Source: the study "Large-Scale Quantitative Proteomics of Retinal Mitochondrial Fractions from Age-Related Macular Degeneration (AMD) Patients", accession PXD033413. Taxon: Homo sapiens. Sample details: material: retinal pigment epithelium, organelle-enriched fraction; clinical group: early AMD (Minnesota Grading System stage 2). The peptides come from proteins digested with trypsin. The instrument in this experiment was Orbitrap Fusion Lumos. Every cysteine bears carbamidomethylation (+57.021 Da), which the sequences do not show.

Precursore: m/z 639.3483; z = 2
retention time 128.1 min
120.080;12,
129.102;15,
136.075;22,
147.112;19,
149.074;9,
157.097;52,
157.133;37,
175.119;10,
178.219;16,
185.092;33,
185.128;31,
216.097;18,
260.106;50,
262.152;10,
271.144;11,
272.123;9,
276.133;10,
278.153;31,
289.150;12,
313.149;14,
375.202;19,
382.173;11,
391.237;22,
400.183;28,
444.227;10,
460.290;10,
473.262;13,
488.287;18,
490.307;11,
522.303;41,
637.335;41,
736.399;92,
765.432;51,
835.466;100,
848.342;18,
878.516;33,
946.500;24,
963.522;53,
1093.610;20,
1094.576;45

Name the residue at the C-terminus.
Lysine [K].

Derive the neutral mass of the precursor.
1276.682 Da, the result of (m/z minus 1.00728) times 2.

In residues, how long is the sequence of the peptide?
Length: 12 residues.

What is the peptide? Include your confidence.
SPSQIGAFVLMK [0.99]

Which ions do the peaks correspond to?
147.112 (y1 +K); 278.153 (y2 +M); 391.237 (y3 +L); 490.307 (y4 +V); 765.432 (y7 +GAF); 878.516 (y8 +I); 1093.610 (y10 +SQ); 185.092 (b2 +SP); 272.123 (b3 +S); 400.183 (b4 +Q); 129.102 (y1-18); 382.173 (b4-18); 157.097 (a2); 276.133 (int(GAF)); 313.149 (int(PSQ)); 375.202 (int(GAFV)); 120.080 (imm. F)

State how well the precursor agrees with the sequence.
m/z (calc) = 639.3497; error = -2.3 ppm.

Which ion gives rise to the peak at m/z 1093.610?
m/z 1093.610 is y10: the last 10 residues (SQIGAFVLMK), charge 1+.

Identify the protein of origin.
Stress-70 protein, mitochondrial (HSPA9, P38646), residues 162 to 173.

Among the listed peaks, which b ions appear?
b2, b3 and b4.